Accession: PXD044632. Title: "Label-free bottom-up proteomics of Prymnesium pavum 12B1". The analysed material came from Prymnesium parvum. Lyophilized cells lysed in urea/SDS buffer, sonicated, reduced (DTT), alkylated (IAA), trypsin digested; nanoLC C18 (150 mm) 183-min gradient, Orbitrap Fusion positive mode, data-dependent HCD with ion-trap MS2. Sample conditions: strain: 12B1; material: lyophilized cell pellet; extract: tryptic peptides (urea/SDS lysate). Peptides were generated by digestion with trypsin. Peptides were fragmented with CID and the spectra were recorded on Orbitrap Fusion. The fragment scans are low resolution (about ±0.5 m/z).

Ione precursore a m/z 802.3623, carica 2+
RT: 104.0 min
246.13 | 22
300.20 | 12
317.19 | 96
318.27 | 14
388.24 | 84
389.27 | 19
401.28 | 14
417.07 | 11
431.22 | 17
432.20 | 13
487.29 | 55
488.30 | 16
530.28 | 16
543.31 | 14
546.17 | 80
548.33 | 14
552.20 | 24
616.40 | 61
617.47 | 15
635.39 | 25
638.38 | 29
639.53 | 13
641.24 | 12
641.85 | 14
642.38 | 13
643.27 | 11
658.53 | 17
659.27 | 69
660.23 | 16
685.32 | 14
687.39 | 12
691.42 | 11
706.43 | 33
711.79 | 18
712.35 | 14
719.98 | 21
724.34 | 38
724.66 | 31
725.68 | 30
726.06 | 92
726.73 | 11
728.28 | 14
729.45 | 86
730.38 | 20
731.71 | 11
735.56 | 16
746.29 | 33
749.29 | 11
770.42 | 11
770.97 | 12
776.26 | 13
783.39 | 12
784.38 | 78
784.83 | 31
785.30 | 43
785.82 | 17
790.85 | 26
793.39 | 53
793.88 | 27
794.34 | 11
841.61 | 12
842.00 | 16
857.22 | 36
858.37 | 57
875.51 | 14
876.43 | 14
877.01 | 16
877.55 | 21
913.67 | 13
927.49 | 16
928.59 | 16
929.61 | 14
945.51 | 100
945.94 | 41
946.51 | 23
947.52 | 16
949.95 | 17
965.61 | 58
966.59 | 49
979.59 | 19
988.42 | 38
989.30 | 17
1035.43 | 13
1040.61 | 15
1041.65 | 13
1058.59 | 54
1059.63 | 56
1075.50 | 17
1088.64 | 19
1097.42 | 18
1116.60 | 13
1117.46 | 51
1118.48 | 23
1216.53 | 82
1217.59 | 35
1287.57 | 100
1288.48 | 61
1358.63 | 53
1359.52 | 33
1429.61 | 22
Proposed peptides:
- C[Pyro-carbamidomethyl]SEGELSELEVAAAR (75%)
Precursor neutral mass: 1602.710 Da
Fragment annotation:
246.13: y2 +AR
317.19: y3 +A
388.24: y4 +A
487.29: y5 +V
616.40: y6 +E
729.45: y7 +L
858.37: y8 +E
945.51: y9 +S
1058.59: y10 +L
687.39: y13^2 +EGE
417.07: b4
546.17: b5 +E
659.27: b6 +L
746.29: b7 +S
988.42: b9 +EL
1117.46: b10 +E
1216.53: b11 +V
1287.57: b12 +A
1358.63: b13 +A
1429.61: b14 +A
300.20: y3-NH3
927.49: y9-H2O
1040.61: y10-H2O
641.24: b6-H2O
728.28: b7-H2O
793.39: precursor-H2O^2
389.27: y4 iso1
488.30: y5 iso1
617.47: y6 iso1
660.23: b6 iso1
730.38: y7 iso1
989.30: b9 iso1
1118.48: b10 iso1
1217.59: b11 iso1
1288.48: b12 iso1
1359.52: b13 iso1